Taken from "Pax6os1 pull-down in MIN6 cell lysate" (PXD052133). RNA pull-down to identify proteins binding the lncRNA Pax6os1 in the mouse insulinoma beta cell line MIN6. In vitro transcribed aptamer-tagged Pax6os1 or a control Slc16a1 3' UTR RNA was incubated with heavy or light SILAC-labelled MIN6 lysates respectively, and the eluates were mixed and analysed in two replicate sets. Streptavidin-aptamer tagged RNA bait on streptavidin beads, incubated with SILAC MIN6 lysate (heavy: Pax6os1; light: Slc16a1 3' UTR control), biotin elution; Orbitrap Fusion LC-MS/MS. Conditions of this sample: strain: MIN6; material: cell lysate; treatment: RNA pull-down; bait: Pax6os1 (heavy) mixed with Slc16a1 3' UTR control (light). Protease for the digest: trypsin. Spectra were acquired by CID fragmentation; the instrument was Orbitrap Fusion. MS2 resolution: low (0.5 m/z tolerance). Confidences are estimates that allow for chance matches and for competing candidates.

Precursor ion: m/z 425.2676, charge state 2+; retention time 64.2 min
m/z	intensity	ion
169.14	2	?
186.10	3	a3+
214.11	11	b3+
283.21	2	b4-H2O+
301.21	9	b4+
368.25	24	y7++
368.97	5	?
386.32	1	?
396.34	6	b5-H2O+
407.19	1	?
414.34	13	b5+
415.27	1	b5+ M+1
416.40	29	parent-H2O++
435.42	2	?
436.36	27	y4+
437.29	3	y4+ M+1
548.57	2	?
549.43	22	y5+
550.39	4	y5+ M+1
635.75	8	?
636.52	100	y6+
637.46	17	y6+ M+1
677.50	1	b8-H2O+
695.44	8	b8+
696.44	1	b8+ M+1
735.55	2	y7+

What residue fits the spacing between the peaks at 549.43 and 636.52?
Observed difference: 87.09. Matching residue: serine (S). Residue mass: 87.03.

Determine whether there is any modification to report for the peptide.
Yes, it bears a heavy SILAC label on K9.

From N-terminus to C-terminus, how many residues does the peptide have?
A total of 9 residues.

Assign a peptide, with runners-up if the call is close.
GGVSLPALK(+8)
Estimated confidence: firm, 99%

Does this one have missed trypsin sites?
Missed sites: 0.

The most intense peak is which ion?
The peak at m/z 636.52 is assigned to y6+, which represents the last 6 residues (SLPALK), charge 1+.

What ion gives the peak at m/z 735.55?
m/z 735.55 is assigned as y7+, that is, the last 7 residues (VSLPALK), charge 1+.